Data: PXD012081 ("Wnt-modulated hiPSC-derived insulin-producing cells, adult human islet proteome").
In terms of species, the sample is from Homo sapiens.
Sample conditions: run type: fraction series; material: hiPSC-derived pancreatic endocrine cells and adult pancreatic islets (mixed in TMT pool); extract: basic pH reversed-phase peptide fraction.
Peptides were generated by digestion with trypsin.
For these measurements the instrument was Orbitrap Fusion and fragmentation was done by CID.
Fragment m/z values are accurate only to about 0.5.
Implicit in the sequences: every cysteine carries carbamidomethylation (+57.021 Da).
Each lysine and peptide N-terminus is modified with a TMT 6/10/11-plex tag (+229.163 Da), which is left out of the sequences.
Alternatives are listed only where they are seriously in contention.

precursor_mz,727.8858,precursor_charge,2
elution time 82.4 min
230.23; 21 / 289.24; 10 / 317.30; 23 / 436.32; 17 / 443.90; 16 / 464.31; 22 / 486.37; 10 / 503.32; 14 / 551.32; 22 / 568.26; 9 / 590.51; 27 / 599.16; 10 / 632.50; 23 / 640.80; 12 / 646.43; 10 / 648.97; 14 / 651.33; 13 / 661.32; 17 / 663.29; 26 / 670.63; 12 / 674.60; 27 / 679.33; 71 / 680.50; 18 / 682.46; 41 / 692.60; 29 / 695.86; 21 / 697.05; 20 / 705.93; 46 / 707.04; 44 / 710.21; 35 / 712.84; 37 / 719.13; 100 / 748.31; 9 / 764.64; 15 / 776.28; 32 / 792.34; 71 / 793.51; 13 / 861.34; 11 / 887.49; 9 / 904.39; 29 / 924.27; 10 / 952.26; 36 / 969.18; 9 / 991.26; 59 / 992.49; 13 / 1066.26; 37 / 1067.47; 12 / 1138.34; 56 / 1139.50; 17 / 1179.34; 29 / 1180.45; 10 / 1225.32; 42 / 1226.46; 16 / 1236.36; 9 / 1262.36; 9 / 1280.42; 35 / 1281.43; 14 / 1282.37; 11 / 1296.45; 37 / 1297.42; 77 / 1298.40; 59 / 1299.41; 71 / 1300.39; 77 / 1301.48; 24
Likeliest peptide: SFSQLCNLTR
Confidence: 99%
Next best: -
Formula: C59[13C]4H104N17[15N]O19S; Theoretical neutral mass: 1453.7550 Da; Mass error: +1.4 ppm; Cleavages seen: 9 of 9; Protein match: Zinc finger protein 189 (ZNF189, O75820); Species: Homo sapiens; Observed mass: 1453.757 Da; Order not fixed by the main ion series: none
Matched peaks:
ion	m/z
b(2)	464.31
y(4)	503.32
b(3)	551.32
b(4)-18	661.32
y(5)	663.29
b(4)	679.33
b(4) isotope	680.50
y(6)	776.28
b(5)	792.34
b(5) isotope	793.51
y(7)	904.39
b(6)	952.26
y(8)	991.26
b(7)	1066.26
y(9)	1138.34
y(9) isotope	1139.50
b(8)	1179.34
b(8) isotope	1180.45
b(9)-18	1262.36
b(9)	1280.42
b(9) isotope	1281.43